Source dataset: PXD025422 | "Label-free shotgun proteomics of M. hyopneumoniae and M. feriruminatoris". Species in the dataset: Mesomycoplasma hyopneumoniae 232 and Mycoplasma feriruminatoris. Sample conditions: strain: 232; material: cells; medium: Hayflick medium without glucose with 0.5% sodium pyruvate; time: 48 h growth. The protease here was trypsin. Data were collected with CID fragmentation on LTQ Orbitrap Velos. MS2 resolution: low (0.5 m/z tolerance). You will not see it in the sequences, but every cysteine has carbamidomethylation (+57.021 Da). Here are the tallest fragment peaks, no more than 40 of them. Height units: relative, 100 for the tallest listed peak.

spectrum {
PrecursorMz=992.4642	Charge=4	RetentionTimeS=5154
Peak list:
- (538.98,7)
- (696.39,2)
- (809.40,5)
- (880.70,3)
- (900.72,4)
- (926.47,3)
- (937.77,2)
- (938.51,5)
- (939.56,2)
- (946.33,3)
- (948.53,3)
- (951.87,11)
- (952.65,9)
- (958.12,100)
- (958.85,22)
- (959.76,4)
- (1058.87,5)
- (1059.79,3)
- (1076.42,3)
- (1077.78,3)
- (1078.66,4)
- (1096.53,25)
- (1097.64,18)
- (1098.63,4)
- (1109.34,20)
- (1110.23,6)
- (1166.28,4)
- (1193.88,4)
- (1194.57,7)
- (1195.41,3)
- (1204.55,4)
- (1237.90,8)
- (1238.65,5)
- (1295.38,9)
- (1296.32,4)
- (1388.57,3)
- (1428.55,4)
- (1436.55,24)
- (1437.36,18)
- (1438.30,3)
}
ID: KYEFAGLESAPGQDSGLTELNYEYLN[Deamidated]NKLEEDSNK (prob. 40%) or KYEFAGLESAPGQDSGLTELNYEYLNNKLEEDSN[Deamidated]K (prob. 20%) or KYEFAGLESAPGQDSGLTELNYEYLNN[Deamidated]KLEEDSNK (prob. 15%) or KYEFAGLESAPGQDSGLTELN[Deamidated]YEYLNNKLEEDSNK (prob. 10%) or none of these (prob. 15%)
From protein: DUF1410 domain-containing protein (mhp447, Q600K8) | Position in protein: 881-915 | Protein's organism: Mesomycoplasma hyopneumoniae | Observed mass: 3965.828 Da
Fragment assignments, assuming the first:
538.98  y9^2+
696.39  b6
809.40  b7
926.47  b18^2+
938.51  b8
939.56  b8 isotope
951.87  y25-18^3+
958.12  y25^3+
1076.42  y9
1078.66  b10-18
1096.53  b10
1097.64  b10 isotope
1109.34  y18^2+
1237.90  y21^2+
1295.38  y22^2+
1388.57  b25^2+
1436.55  y25^2+